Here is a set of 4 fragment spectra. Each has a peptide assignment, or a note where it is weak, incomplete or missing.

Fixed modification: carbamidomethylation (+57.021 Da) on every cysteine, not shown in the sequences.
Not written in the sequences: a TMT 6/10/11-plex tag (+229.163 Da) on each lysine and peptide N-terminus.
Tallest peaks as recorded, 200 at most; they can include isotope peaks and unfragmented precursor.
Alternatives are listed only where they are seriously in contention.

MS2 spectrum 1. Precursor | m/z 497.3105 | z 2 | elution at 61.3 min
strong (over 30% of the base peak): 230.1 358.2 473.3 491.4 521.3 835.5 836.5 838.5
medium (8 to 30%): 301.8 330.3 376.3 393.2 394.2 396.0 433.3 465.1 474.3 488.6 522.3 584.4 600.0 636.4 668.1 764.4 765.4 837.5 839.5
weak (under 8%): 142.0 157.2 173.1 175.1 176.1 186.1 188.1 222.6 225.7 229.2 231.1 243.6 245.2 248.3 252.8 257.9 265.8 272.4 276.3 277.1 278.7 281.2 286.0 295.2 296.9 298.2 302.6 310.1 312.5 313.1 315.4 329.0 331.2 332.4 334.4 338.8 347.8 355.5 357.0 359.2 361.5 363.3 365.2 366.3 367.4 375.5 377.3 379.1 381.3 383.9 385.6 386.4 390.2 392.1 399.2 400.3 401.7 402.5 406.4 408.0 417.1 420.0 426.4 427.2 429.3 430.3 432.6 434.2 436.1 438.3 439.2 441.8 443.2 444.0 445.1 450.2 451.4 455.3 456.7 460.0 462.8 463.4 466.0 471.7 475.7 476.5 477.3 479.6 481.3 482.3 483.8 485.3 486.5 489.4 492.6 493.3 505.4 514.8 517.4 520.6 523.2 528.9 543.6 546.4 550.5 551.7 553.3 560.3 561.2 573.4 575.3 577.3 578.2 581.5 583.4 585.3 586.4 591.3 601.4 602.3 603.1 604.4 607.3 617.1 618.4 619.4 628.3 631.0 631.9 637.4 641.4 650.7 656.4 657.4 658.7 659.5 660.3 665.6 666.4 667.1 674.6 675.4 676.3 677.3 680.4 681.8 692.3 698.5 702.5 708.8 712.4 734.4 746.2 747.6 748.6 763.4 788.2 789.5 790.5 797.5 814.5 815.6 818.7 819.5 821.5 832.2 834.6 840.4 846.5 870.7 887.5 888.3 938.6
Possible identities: no confident match

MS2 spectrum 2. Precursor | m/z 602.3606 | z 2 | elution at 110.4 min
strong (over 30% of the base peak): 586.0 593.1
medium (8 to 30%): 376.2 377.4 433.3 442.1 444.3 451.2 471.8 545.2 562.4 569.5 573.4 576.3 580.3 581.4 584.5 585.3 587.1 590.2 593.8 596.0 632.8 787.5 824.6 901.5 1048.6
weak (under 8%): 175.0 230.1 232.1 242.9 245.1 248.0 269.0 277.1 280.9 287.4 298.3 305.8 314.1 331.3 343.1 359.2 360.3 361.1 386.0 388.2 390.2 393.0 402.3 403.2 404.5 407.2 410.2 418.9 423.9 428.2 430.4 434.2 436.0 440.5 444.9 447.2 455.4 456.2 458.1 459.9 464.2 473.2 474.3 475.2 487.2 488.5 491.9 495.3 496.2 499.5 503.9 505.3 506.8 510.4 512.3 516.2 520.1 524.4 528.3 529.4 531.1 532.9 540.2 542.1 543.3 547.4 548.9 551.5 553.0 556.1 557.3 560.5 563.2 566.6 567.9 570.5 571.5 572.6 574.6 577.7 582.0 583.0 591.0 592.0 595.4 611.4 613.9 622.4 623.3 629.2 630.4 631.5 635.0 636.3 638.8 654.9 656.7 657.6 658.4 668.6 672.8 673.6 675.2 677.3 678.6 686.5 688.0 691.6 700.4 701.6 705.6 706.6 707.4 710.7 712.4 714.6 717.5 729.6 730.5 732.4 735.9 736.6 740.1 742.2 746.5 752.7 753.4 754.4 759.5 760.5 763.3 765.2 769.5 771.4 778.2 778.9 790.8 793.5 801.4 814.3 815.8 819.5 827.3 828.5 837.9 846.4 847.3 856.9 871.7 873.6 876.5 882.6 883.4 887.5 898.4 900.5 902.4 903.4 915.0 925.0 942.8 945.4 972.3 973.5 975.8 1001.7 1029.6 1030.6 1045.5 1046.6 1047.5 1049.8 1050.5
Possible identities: unknown

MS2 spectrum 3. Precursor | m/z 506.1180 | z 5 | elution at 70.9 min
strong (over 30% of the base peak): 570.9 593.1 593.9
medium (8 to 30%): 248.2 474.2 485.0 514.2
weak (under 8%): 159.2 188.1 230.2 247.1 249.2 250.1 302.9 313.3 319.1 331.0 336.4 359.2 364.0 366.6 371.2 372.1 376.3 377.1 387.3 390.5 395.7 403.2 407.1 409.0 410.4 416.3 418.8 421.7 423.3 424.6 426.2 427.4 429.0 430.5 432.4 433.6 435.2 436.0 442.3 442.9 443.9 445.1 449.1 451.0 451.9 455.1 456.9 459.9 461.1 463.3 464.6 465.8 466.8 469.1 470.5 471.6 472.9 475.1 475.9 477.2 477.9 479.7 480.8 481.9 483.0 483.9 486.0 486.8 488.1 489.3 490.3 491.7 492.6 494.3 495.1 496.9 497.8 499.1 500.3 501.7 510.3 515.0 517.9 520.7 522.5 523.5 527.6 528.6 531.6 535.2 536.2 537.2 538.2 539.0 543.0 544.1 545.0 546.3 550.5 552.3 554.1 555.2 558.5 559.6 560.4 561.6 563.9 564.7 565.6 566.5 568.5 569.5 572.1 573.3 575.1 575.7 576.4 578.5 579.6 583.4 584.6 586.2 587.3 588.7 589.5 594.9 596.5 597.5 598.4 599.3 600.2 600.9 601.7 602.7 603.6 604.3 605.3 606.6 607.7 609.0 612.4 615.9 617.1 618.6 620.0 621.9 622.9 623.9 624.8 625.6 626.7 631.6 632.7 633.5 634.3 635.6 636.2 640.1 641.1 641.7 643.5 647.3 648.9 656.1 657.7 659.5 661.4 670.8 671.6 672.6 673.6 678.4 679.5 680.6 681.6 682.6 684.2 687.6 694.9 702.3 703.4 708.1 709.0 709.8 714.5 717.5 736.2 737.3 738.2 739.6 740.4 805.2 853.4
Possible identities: none found

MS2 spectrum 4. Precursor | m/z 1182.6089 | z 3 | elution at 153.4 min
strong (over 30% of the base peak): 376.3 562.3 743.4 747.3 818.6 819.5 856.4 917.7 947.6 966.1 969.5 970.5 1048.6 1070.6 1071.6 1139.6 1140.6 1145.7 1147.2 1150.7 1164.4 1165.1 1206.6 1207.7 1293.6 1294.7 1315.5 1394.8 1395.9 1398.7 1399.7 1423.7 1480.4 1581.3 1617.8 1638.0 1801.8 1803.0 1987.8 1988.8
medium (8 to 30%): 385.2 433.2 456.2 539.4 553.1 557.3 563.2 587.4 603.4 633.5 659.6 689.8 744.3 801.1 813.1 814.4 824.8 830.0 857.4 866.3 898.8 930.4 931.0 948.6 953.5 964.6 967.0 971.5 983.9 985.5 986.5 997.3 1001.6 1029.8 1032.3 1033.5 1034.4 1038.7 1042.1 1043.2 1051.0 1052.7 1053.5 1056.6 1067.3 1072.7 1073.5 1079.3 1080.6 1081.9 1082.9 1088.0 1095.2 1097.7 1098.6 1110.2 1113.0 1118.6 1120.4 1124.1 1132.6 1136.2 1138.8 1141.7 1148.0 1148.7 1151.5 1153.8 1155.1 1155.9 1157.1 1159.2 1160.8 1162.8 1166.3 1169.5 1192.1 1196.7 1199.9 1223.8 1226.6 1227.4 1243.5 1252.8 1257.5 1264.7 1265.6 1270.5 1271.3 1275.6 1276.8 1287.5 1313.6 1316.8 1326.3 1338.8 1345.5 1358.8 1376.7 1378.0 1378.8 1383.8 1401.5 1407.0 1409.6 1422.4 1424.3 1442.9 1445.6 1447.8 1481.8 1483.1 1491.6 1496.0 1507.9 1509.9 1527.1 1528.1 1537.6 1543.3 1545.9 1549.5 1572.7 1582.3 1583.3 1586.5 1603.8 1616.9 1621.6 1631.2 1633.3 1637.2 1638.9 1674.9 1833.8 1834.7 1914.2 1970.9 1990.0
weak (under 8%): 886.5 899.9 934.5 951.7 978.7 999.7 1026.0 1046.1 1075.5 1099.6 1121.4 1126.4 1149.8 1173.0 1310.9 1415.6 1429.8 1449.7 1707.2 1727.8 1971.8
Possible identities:
1. LCEVTEAIGDCENLSELILTENLLMALPR - fairly confident
Calculated monoisotopic mass: 3544.8030 Da
Matched intensity: 14%
Species: Homo sapiens
Assignments: y3 (385.2); y4 (456.2); y5 (587.4); b5-H2O (814.4); b14++ (917.7); y9 (1056.6); b18++ (1138.8); b8 (1145.7); y20++ (1173.0); y23++ (1293.6); y12 (1383.8); b23++ (1423.7); a11 (1449.7); b24++ (1480.4); b25++ (1545.9); b26++ (1581.3); b27++ (1638.0); b14 (1833.8); b14 isotope (1834.7)

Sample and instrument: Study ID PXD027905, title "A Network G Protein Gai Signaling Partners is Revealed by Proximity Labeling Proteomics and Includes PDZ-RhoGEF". Organism: Homo sapiens. The study used BioID2 proximity labeling in intact cells to find proteins that selectively interact with the GTP-bound (active) form of Gαi1. Biotinylated proteins from cells expressing BioID2-tagged Gαi1 constructs, including a constitutively active mutant, were compared by TMT 10-plex quantitative proteomics. All conditions are multiplexed in one pooled, fractionated sample. For digestion, trypsin was used. Run on Orbitrap Fusion, fragmented with CID. Low-resolution MS/MS; allow 0.5 m/z on fragment masses.